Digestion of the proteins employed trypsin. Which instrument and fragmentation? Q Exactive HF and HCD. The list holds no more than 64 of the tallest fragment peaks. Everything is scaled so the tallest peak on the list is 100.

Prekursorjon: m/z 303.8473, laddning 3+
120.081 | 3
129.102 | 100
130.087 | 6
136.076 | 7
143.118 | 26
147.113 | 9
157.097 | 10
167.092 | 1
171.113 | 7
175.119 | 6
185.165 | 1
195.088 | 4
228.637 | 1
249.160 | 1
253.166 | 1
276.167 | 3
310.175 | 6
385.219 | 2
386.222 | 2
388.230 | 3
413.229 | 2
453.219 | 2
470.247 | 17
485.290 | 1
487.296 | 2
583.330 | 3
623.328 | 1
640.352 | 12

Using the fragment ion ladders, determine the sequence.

The neutral mass of the precursor (m/z 303.8473, 3+) is 908.520 Da.

y-ion ladder, read starting at the C-terminus, from H2O plus a proton (19.018):
y1 175.119: +156.101 = R
y2 276.167: +101.048 = T
y3 413.229: +137.062 = H
y4 470.247: +57.018 = G
y5 583.330: +113.083 = L/I
y6 640.352: +57.022 = G
From: last y ion; to: whole peptide (MH+); difference: 269.18 = a gap that could be L/I + R

Together the steps give <gap 269.18>GLGHTR, with each open stretch written as its mass. L = Leu or Ile.

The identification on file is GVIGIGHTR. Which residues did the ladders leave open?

Gap 269.18 -> GVI (269.174)
Its calculated mass is 908.519 Da, and the precursor gives 908.520.

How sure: near certain
Explained peaks:
129.102: a2
143.118: internal IG-28
157.097: b2
167.092: internal GH-28
171.113: internal IG
175.119: y1
195.088: internal GH
276.167: y2
413.229: y3
453.219: y4-17
470.247: y4
583.330: y5
623.328: y6-17
640.352: y6